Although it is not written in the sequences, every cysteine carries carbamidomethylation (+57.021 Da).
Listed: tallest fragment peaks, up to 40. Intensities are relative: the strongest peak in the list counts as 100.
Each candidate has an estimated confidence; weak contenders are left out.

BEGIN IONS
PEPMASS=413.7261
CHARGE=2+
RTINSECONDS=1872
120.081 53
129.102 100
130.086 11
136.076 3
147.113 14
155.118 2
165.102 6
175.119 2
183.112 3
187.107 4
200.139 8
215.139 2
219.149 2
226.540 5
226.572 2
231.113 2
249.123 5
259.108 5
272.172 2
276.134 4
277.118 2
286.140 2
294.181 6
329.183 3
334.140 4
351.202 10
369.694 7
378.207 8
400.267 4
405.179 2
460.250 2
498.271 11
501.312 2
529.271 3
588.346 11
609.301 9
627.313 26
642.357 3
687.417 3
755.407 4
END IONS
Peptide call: AKEFGFK
Match confidence: 99%
Mods: none
Bond coverage: 6 of 6
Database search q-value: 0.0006
Protein match: Amidohydrolase, imidazolonepropionase (Ferpe_0662, H9UB97)
Taxon: Fervidobacterium pennivorans
Termini: one end was not made by the enzyme
Matched peaks:
mz,ion
129.10,y1-H2O
120.08,Imm-F
627.31,y5
147.11,y1
498.27,y4
130.09,y1-NH3
351.20,y3
609.30,y5-H2O
378.21,y6++
200.14,b2
369.69,y6-NH3++
294.18,y2
259.11,internal EF-H2O
249.12,internal EF-CO
334.14,internal EFG
755.41,y6
183.11,b2-NH3
329.18,b3
277.12,internal EF

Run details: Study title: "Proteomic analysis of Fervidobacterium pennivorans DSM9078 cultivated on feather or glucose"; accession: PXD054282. Sampled organism(s): Fervidobacterium pennivorans DSM 9078. Sample conditions: strain: DSM 9078; genome: CP003260. The enzyme used for digestion was trypsin. Which instrument? Orbitrap Exploris 480.